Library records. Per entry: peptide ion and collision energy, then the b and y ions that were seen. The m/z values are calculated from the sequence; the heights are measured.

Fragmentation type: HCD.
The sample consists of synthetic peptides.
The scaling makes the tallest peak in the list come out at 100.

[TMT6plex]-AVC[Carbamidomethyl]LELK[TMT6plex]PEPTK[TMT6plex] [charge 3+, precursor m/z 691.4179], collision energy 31
636.891   100 [b7++],
800.472   69 [y5+],
574.376   40 [y3+],
749.939   35 [b9++],
635.910   17 [y7++],
802.433   16 [b5+],
301.207   13 [b1+],
836.989   13 [y10++],
886.523   13 [y11++],
579.368   11 [y6++],
400.276   9 [b2+],
915.517   8 [b6+],
376.276   7 [y1+],
560.306   6 [b3+],
673.390   5 [b4+],
700.432   5 [y8++],
756.974   5 [y9++],
1272.775   4 [b7+],
703.419   3 [y4+],
1157.729   3 [y6+],
477.323   2 [y2+],
848.989   2 [b11++],
287.692   1 [y3++],
400.739   1 [y5++]

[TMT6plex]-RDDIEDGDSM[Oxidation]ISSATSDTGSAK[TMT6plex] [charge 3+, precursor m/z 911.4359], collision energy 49
308.666   100 [b3++],
573.267   47 [b8++],
487.243   45 [b6++],
616.325   43 [b3+],
376.276   32 [y1+],
973.479   28 [b6+],
1145.527   23 [b8+],
429.730   18 [b5++],
251.153   16 [b2++],
447.313   16 [y2+],
591.366   16 [y4+],
386.271   14 [b1+],
501.298   14 [b2+],
616.783   13 [b9++],
692.414   13 [y5+],
858.452   11 [b5+],
515.754   10 [b7++],
534.345   10 [y3+],
729.409   5 [b4+],
1232.559   5 [b9+],
193.639   4 [b1++],
365.208   4 [b4++],
1030.500   4 [b7+],
807.441   3 [y6+],
894.473   3 [y7+],
995.521   2 [y8+]

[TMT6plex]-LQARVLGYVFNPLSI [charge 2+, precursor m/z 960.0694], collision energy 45
565.848   100 [b8++],
615.382   67 [b9++],
343.254   58 [b1+],
471.313   56 [b2+],
745.938   56 [b11++],
484.316   35 [b7++],
688.916   32 [b10++],
219.134   26 [y2+],
1130.688   26 [b8+],
542.350   22 [b3+],
698.451   20 [b4+],
967.625   15 [b7+],
1229.757   11 [b9+],
1490.868   10 [b11+],
132.102   8 [y1+],
429.271   8 [y4+],
1376.825   5 [b10+],
332.218   4 [y3+],
794.464   4 [b12++],
797.519   4 [b5+],
910.604   4 [b6+]

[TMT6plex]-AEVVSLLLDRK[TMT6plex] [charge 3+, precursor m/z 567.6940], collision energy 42
266.692   100 [y2++],
529.318   69 [b3+],
715.419   68 [b5+],
430.250   58 [b2+],
376.276   49 [y1+],
628.387   46 [b4+],
828.503   32 [b6+],
301.207   23 [b1+],
532.377   19 [y2+],
636.416   19 [y9++],
700.937   19 [y10++],
1073.688   18 [y7+],
941.587   13 [b7+],
586.882   10 [y8++],
760.488   10 [y4+],
1172.756   10 [y8+],
873.572   9 [y5+],
537.348   8 [y7++],
663.403   8 [b10++],
1169.698   7 [b9+],
437.290   6 [y5++],
493.832   6 [y6++],
380.748   5 [y4++],
647.404   5 [y3+],
986.656   5 [y6+],
324.206   4 [y3++],
1054.671   3 [b8+]

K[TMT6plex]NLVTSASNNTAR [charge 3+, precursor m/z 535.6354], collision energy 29
585.392   100 [b3+],
921.438   61 [y9+],
472.308   44 [b2+],
662.322   35 [y6+],
820.391   26 [y8+],
684.461   18 [b4+],
733.359   17 [y7+],
393.258   15 [b5++],
293.200   10 [b3++],
342.734   9 [b4++],
575.290   9 [y5+],
461.223   7 [y9++],
175.119   4 [y1+],
785.508   3 [b5+],
246.156   2 [y2+],
331.664   2 [y6++],
347.204   2 [y3+],
367.183   2 [y7++],
410.699   2 [y8++],
436.774   2 [b6++],
1020.507   2 [y10+],
236.658   1 [b2++]